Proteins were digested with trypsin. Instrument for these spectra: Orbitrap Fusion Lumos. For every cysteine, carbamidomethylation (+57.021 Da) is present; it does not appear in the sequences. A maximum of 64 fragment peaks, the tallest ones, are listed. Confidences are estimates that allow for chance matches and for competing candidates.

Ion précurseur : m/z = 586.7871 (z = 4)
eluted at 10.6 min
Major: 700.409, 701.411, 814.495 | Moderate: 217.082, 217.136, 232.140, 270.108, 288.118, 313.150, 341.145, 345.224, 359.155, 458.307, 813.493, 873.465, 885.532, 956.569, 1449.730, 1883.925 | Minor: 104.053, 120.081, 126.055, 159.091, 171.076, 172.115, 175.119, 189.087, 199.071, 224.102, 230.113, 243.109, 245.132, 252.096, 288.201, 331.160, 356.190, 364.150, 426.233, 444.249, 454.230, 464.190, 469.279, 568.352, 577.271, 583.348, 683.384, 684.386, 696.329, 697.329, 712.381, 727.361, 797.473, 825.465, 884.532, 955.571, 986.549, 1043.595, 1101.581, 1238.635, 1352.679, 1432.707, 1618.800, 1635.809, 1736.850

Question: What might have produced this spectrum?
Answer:
#1 MISEFTWPNHDLPSDKEAVK (99%)

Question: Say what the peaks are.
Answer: 1449.730 = y(13) | 217.136 = a(2) | 873.465 = y(8) | 313.150 = SDK-H2O internal | 1883.925 = y(16) | 1635.809 = y(14) | 1736.850 = y(15) | 1238.635 = y(11) | 120.081 = F immonium | 159.091 = W immonium | 1432.707 = y(13)-NH3 | 464.190 = PNHD internal | 245.132 = b(2) | 104.053 = M immonium | 986.549 = y(9) | 577.271 = PNHDL internal | 331.160 = SDK internal | 1101.581 = y(10) | 1352.679 = y(12) | 364.150 = SEF internal

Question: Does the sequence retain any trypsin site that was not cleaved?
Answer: 1: after K16.

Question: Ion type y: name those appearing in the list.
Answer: y8, y9, y10, y11, y12, y13, y14, y15 and y16.

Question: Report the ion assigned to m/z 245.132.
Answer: m/z 245.132 = b(2); the first 2 residues (MI), charge 1+.